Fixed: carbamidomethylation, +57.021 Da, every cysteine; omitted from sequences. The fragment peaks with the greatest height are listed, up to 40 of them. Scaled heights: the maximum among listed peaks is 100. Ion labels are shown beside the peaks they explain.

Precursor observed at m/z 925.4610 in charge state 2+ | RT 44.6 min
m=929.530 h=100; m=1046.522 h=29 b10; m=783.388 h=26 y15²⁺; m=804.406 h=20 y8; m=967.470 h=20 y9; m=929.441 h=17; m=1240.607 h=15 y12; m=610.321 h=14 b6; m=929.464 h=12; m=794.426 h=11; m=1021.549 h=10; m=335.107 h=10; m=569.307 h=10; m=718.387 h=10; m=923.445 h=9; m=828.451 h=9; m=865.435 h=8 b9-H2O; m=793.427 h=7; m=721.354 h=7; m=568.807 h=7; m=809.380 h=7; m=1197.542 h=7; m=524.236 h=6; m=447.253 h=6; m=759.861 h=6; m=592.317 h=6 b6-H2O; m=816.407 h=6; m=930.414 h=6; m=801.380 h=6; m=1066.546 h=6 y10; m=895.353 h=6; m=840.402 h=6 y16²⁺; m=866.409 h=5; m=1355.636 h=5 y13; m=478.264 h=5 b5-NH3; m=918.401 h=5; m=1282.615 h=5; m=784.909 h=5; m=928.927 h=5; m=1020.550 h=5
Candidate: LGNPLDSSVYGGEEVVSK
Estimated confidence: 0.90
Formula: C80H128N20O30; Theoretical neutral mass: 1848.9105 Da; Mass error: -1.7 ppm; Explained intensity: 34%; Backbone bonds with an ion: 7 of 17; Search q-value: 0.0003; Order not shown by the fragments: L1-G2, P4-L5, G11-K18

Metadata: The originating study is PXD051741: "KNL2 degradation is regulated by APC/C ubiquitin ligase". Taxonomy: Arabidopsis thaliana. Conditions of this sample: extract: IgG bead affinity purification, in-gel tryptic digest. Digestion: trypsin. MS instrument: maXis.